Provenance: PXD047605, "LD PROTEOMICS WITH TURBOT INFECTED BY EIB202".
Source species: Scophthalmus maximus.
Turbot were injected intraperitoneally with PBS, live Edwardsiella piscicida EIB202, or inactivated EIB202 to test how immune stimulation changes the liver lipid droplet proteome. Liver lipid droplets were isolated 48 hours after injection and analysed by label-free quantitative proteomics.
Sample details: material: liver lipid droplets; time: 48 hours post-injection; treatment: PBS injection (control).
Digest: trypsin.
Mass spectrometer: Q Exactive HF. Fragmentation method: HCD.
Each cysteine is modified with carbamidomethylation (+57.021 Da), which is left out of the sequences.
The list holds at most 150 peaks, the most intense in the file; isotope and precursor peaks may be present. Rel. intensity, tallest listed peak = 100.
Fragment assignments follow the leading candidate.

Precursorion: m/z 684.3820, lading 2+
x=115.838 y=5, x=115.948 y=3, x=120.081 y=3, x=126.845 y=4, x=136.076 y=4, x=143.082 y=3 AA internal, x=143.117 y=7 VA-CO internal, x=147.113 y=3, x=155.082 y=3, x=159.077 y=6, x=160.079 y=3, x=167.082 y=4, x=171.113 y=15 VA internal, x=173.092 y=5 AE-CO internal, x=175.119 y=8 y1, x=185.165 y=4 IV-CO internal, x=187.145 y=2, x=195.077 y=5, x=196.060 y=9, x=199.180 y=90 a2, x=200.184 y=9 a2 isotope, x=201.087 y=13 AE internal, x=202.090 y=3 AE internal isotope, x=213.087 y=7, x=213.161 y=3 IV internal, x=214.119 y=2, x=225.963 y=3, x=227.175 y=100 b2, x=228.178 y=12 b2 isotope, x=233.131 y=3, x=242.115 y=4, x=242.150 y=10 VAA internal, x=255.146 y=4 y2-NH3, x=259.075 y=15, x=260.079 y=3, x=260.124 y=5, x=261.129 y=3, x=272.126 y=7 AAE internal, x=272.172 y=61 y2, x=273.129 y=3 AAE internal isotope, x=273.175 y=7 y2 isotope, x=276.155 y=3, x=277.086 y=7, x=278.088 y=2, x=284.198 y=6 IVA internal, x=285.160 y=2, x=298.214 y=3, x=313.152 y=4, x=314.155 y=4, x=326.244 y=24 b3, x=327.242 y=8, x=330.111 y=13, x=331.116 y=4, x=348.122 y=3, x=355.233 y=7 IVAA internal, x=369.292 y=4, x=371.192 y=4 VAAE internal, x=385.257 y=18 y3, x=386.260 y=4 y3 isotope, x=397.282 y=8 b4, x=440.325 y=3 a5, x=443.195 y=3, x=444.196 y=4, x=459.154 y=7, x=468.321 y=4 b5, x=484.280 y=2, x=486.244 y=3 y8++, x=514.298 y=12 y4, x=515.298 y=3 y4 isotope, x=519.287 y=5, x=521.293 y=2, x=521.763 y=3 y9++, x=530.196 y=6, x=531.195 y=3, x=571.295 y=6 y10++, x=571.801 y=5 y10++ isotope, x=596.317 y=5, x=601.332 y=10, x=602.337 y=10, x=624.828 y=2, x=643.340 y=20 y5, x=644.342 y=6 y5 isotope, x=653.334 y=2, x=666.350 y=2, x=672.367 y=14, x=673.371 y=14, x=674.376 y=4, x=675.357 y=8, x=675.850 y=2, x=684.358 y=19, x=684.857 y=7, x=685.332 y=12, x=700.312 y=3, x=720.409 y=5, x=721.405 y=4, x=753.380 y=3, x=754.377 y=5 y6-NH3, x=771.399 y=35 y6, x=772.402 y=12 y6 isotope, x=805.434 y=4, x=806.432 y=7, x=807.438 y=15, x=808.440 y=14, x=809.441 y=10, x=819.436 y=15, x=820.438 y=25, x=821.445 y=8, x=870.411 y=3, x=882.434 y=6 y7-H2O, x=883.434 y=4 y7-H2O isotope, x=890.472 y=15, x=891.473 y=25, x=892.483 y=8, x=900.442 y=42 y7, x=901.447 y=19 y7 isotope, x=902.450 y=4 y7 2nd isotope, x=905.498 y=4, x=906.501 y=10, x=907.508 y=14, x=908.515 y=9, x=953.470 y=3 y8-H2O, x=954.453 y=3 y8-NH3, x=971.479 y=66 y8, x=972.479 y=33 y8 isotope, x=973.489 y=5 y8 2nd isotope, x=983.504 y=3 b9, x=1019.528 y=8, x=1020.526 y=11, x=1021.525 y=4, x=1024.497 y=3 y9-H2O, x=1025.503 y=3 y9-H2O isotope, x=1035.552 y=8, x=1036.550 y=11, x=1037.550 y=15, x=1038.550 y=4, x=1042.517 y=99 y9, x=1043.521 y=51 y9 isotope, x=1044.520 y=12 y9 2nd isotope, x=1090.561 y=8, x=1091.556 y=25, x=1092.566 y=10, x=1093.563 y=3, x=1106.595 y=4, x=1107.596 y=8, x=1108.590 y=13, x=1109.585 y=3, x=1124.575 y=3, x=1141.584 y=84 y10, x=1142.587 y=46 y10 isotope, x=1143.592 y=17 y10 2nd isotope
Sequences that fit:
1. LIVAAEQEEIPR, probability 0.99
Elemental formula: C60H102N16O20
Cleavages seen: 10 of 11
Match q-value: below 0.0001
Precursor neutral mass: 1366.749 Da
Residues whose order the peaks leave open: none